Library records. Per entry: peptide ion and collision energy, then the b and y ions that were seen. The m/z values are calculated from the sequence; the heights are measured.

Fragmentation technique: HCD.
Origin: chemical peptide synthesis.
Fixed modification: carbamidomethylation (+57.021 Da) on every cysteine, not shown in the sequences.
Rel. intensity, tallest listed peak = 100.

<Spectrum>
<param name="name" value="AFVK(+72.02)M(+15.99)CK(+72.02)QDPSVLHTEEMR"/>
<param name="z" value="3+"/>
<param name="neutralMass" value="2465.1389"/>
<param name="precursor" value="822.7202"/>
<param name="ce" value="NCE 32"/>
<Mz>175.119 219.113 306.159 318.181 401.679 435.202 458.221 507.755 518.297 564.245 599.798 657.311 665.292 721.341 802.351 821.399 825.363 915.435 1014.504 1074.990 1101.536 1198.589 1313.615 1641.790</Mz>
<RelativeIntensity>20 100 31 13 23 13 7 6 13 29 79 14 58 5 60 13 4 25 5 1 5 61 9 3</RelativeIntensity>
<ion>"y1+" "b2+" "y2+" "b3+" "y6++" "y3+" "y7++" "y8++" "b4+" "y4+" "y10++" "y11++" "y5+" "y12++" "y6+" "y13++" "b6+" "y7+" "y8+" "y16++" "y9+" "y10+" "y11+" "y13+"</ion>
</Spectrum>

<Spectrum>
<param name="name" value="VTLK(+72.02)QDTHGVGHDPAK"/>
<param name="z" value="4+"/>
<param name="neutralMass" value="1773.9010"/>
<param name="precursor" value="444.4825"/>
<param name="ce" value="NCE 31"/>
<Mz>147.113 201.123 218.150 257.665 284.148 306.491 312.659 314.207 315.203 340.174 362.193 378.516 379.208 390.704 421.202 430.230 459.233 487.576 487.908 498.261 509.757 514.324 525.602 559.285 567.270 624.310 631.300 730.860 731.358 757.409 780.400 787.900 917.459 1018.506 1052.537 1133.533 1151.605 1261.592</Mz>
<RelativeIntensity>26 36 13 1 1 3 1 25 100 11 1 2 1 8 7 8 5 2 27 1 9 1 22 4 11 12 35 2 49 1 16 2 2 1 1 2 1 1</RelativeIntensity>
<ion>"y1+" "b2+" "y2+" "b4++" "y5++" "y9+++" "y6++" "b3+" "y3+" "y10+++" "y7++" "y11+++" "b6++" "y8++" "y12+++" "y4+" "y9++" "b13+++" "y13+++" "b8++" "y10++" "b4+" "y14+++" "y15+++" "y11++" "y6+" "y12++" "b13++" "y13++" "b6+" "y8+" "y14++" "y9+" "y10+" "b9+" "y11+" "b10+" "y12+"</ion>
</Spectrum>

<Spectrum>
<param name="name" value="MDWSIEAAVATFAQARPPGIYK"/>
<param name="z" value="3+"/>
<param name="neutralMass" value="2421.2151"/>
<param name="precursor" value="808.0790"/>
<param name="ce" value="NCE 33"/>
<Mz>147.113 247.075 433.154 520.186 674.387 710.391 759.925 795.444 830.962 895.483 901.525 1029.584 1100.621 1175.540 1247.690 1348.737 1419.774</Mz>
<RelativeIntensity>100 46 28 30 77 47 27 49 34 55 66 76 87 45 85 68 97</RelativeIntensity>
<ion>"y1+" "b2+" "b3+" "b4+" "y6+" "y13++" "y14++" "y15++" "y16++" "y17++" "y8+" "y9+" "y10+" "b11+" "y11+" "y12+" "y13+"</ion>
</Spectrum>

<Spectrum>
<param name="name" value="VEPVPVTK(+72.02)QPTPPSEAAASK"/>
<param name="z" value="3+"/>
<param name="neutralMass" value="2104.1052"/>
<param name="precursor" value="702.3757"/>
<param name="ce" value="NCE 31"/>
<Mz>147.113 229.118 234.145 305.182 326.171 376.219 380.695 425.239 429.222 447.256 522.292 576.299 592.301 621.361 663.331 722.408 760.384 829.935 840.944 857.436 890.478 922.524 936.491 958.484 1050.583 1055.537 1183.595 1383.711 1680.880</Mz>
<RelativeIntensity>30 100 6 5 43 3 5 28 70 1 1 1 2 3 2 2 16 4 8 77 1 1 2 19 5 32 1 2 1</RelativeIntensity>
<ion>"y1+" "b2+" "y2+" "y3+" "b3+" "y4+" "y8++" "b4+" "y9++" "y5+" "b5+" "y6+" "y12++" "b6+" "y7+" "b7+" "y8+" "b15++" "y16++" "y9+" "y17++" "b8+" "b18++" "y10+" "b9+" "y11+" "y12+" "y13+" "y16+"</ion>
</Spectrum>

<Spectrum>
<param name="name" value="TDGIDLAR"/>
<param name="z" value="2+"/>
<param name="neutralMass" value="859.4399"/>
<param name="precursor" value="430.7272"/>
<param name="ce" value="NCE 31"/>
<Mz>175.119 217.082 246.156 274.103 294.179 359.240 380.203 474.267 502.214 587.351 644.373 686.336 759.400</Mz>
<RelativeIntensity>100 30 18 38 6 30 1 72 2 11 95 1 17</RelativeIntensity>
<ion>"y1+" "b2+" "y2+" "b3+" "y5++" "y3+" "y7++" "y4+" "b5+" "y5+" "y6+" "b7+" "y7+"</ion>
</Spectrum>

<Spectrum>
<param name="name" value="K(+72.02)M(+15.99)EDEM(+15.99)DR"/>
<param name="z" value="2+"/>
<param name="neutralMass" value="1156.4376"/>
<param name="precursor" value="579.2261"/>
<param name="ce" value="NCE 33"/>
<Mz>175.119 290.146 348.159 479.168 592.228</Mz>
<RelativeIntensity>54 100 7 2 2</RelativeIntensity>
<ion>"y1+" "y2+" "b2+" "y7++" "b4+"</ion>
</Spectrum>

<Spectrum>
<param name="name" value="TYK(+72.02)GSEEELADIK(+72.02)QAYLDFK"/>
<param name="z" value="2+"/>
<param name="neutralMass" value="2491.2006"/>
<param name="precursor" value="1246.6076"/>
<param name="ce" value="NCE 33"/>
<Mz>147.113 294.181 409.208 465.234 522.292 685.356 756.393 884.451 1084.567 1197.651 1312.678 1383.715 1496.800 1625.842</Mz>
<RelativeIntensity>28 100 56 54 50 61 95 23 50 29 50 40 25 22</RelativeIntensity>
<ion>"y1+" "y2+" "y3+" "b3+" "y4+" "y5+" "y6+" "y7+" "y8+" "y9+" "y10+" "y11+" "y12+" "y13+"</ion>
</Spectrum>

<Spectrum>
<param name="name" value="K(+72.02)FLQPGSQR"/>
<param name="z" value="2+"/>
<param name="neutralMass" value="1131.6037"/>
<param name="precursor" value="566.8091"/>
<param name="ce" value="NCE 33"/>
<Mz>175.119 272.646 303.178 348.192 390.210 447.231 461.276 544.284 589.334 672.342 785.426 932.495</Mz>
<RelativeIntensity>6 1 2 36 1 4 28 100 3 28 61 20</RelativeIntensity>
<ion>"y1+" "y5++" "y2+" "b2+" "y3+" "y4+" "b3+" "y5+" "b4+" "y6+" "y7+" "y8+"</ion>
</Spectrum>

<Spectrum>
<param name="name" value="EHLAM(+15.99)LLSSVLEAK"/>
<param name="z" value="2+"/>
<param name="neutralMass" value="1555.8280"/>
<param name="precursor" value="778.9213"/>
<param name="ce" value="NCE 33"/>
<Mz>147.113 218.150 267.109 347.193 380.193 451.230 460.277 559.345 646.377 711.349 733.409 824.433 846.493 959.577 1106.613 1177.650 1290.734</Mz>
<RelativeIntensity>37 36 100 9 58 13 20 7 16 12 25 8 21 28 12 27 19</RelativeIntensity>
<ion>"y1+" "y2+" "b2+" "y3+" "b3+" "b4+" "y4+" "y5+" "y6+" "b6+" "y7+" "b7+" "y8+" "y9+" "y10+" "y11+" "y12+"</ion>
</Spectrum>